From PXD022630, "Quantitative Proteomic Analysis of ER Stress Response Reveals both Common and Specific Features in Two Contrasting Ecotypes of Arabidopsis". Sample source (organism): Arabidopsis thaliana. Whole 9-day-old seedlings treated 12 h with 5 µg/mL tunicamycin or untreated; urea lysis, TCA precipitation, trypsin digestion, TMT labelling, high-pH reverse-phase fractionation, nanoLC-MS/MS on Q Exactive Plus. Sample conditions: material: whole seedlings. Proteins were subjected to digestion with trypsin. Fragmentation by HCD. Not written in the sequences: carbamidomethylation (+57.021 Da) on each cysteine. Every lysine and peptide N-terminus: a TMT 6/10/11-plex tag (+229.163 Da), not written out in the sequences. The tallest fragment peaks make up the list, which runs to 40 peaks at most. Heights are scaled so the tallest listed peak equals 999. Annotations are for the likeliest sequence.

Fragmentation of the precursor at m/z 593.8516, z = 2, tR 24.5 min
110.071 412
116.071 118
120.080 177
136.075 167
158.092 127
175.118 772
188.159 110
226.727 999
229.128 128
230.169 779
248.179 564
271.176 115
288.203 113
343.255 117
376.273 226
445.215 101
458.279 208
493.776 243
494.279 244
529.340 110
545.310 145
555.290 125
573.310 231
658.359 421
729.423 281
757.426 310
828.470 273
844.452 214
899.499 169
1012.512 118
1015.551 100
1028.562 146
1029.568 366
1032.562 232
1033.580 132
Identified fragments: tag ion at 230.169, y1 at 175.118, b4 at 658.359, b5 at 757.426, y7 at 729.423, b6 at 828.470, y8 at 844.452, b2 at 458.279, b7 at 899.499, y1-NH3 at 158.092, b1 at 343.255, y2-NH3 at 271.176, y2 at 288.203, y5 at 529.340
Match: IDAEVAALR - confident, 99%
Modifications: only the fixed ones
Precursor mass error: -2.8 ppm
Matched intensity: 44%
Bonds covered: 7 of 8
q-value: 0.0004
Observed mass: 1185.689 Da